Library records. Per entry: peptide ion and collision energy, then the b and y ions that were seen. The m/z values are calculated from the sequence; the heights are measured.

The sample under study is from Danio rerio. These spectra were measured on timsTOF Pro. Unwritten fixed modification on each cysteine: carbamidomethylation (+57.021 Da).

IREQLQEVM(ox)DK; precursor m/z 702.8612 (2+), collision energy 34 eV
262.140 782 <y2>
270.192 144 <b2>
409.175 722 <y3>
508.244 397 <y4>
527.294 409 <b4>
637.286 373 <y5>
640.378 999 <b5>
765.345 530 <y6>
768.436 951 <b6>
878.429 132 <y7>
897.479 457 <b7>
996.547 120 <b8>
1135.530 253 <y9>
1143.583 265 <b9>
1258.610 277 <b10>

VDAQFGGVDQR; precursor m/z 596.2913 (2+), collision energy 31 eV
215.103 292 <b2>
286.140 384 <b3>
303.178 999 <y2>
414.198 338 <b4>
418.204 184 <y3>
561.267 815 <b5>
574.294 138 <y5>
631.316 860 <y6>
778.384 645 <y7>
906.443 200 <y8>
977.480 492 <y9>
1092.507 369 <y10>

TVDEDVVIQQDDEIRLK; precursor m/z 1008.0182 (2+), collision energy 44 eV
316.150 289 <b3>
416.298 200 <y3>
529.382 999 <y4>
560.220 555 <b5>
658.425 999 <y5>
659.288 755 <b6>
758.357 710 <b7>
773.452 821 <y6>
871.441 511 <b8>
888.479 799 <y7>
999.499 621 <b9>
1016.537 444 <y8>
1144.596 200 <y9>
1257.680 222 <y10>
1356.748 422 <y11>

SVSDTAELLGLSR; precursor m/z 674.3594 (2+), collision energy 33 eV
262.151 731 <y2>
274.140 187 <b3>
375.235 398 <y3>
389.167 503 <b4>
432.257 999 <y4>
490.214 317 <b5>
545.341 528 <y5>
561.251 162 <b6>
658.425 268 <y6>
690.294 73 <b7>
787.467 707 <y7>
858.504 422 <y8>
916.462 211 <b9>
959.552 81 <y9>
1074.579 162 <y10>
1161.611 349 <y11>